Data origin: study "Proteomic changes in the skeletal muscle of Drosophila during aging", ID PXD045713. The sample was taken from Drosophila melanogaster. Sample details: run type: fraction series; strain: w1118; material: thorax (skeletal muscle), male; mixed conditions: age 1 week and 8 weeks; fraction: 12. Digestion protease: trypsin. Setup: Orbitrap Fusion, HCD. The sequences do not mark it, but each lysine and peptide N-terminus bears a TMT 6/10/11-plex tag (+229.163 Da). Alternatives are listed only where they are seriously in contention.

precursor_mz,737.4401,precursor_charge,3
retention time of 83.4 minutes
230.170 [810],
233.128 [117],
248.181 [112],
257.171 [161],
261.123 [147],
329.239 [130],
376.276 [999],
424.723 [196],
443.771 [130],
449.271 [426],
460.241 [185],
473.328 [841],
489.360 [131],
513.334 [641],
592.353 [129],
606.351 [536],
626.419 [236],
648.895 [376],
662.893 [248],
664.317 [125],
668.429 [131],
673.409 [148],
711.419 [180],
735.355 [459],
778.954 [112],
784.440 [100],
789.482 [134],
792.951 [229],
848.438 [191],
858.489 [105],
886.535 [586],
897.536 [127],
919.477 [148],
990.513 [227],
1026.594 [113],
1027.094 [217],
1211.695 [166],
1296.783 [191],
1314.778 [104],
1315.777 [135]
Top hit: VLSRPDSLNLPYLHK
P(correct): 99%
Modifications: only the fixed ones; Molecular formula: C96[13C]8H170N24[15N]2O26; Calculated mass: 2209.2989 Da; Precursor mass error: -0.2 ppm; Explained intensity: 59%; Cleavages seen: 8 of 14; Protein: Prohibitin (Phb2, A8DYI6); Position in protein: 109-123; Species: Drosophila melanogaster; Precursor neutral mass: 2209.298 Da
Peak annotations:
230.170 [810] tag ion,
233.128 [117] int. PY-28,
248.181 [112] unassigned,
257.171 [161] y2^2,
261.123 [147] int. PY,
329.239 [130] b1,
376.276 [999] y1,
424.723 [196] unassigned,
443.771 [130] y5^2,
449.271 [426] b6^2,
460.241 [185] unassigned,
473.328 [841] unassigned,
489.360 [131] unassigned,
513.334 [641] y2,
592.353 [129] unassigned,
606.351 [536] b9^2,
626.419 [236] y3,
648.895 [376] unassigned,
662.893 [248] b10^2,
664.317 [125] unassigned,
668.429 [131] b4-17,
673.409 [148] unassigned,
711.419 [180] b11^2,
735.355 [459] unassigned,
778.954 [112] unassigned,
784.440 [100] b12-17^2,
789.482 [134] y4,
792.951 [229] b12^2,
848.438 [191] unassigned,
858.489 [105] unassigned,
886.535 [586] y5,
897.536 [127] b6,
919.477 [148] unassigned,
990.513 [227] unassigned,
1026.594 [113] unassigned,
1027.094 [217] unassigned,
1211.695 [166] b9,
1296.783 [191] unassigned,
1314.778 [104] unassigned,
1315.777 [135] unassigned